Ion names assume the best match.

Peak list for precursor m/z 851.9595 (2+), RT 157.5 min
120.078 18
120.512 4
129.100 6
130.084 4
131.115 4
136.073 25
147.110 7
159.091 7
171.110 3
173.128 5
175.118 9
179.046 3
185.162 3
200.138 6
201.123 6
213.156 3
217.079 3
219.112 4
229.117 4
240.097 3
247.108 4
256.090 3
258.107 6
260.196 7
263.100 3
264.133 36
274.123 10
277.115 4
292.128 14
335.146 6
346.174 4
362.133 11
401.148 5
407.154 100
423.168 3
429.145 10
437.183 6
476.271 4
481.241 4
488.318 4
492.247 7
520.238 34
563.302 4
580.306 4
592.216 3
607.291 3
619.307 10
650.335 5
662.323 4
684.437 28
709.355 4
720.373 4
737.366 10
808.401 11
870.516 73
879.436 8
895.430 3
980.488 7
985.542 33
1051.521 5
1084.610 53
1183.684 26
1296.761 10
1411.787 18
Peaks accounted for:
175.118,y1
488.318,y4
684.437,y6
870.516,y7
985.542,y8
1084.610,y9
1183.684,y10
1296.761,y11
1411.787,y12
292.128,b2
407.154,b3
520.238,b4
619.307,b5
264.133,a2
492.247,a4
173.128,internal VT-CO
201.123,internal VT
229.117,internal DL
136.073,imm(Y)
159.091,imm(W)
Top hit: [+57.0215]-AYDLVVDWPVTLVR
Match confidence: fair
Precursor neutral mass: 1701.904 Da

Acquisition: The sample under study is from Mus musculus. Sample details: genotype: wild type. Enzyme used for proteolysis: trypsin. Fragmentation was carried out by HCD, with Q Exactive Plus as the instrument.